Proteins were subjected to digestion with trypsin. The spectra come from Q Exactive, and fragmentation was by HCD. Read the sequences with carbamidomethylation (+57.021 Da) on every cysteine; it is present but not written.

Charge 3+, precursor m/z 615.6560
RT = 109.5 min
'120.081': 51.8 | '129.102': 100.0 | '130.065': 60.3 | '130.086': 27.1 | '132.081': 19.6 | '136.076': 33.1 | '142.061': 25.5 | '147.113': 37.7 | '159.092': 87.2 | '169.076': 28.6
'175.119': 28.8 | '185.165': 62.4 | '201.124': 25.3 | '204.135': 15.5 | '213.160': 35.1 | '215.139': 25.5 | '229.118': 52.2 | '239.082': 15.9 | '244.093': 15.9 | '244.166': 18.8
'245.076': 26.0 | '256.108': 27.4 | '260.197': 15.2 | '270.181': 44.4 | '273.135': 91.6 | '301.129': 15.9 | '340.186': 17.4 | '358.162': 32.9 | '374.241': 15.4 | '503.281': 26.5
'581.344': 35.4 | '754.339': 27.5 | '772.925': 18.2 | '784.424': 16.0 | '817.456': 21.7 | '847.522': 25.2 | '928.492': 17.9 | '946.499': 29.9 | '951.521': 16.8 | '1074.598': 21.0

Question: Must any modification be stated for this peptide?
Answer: Nope.

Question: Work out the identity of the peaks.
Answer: 129.102 (y1-H2O), 130.086 (y1-NH3), 147.113 (y1), 159.092 (W immonium), 260.197 (y2), 273.135 (a2), 301.129 (b2), 358.162 (int(LDE)), 374.241 (y3), 503.281 (y4), 754.339 (b6-NH3), 772.925 (y12++), 817.456 (y6), 928.492 (y7-H2O), 946.499 (y7), 1074.598 (y8)

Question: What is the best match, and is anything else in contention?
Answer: NWLDEIKEWKENLK
Chance of being right: 99%

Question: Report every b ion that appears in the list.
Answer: b2.

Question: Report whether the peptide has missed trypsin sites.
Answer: 2 skipped, after K7 and K10.

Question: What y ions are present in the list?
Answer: y1, y2, y3, y4, y6, y7, y8 and y12.

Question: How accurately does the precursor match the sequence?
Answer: The mass error is -0.4 ppm, as the calculated m/z is 615.6562.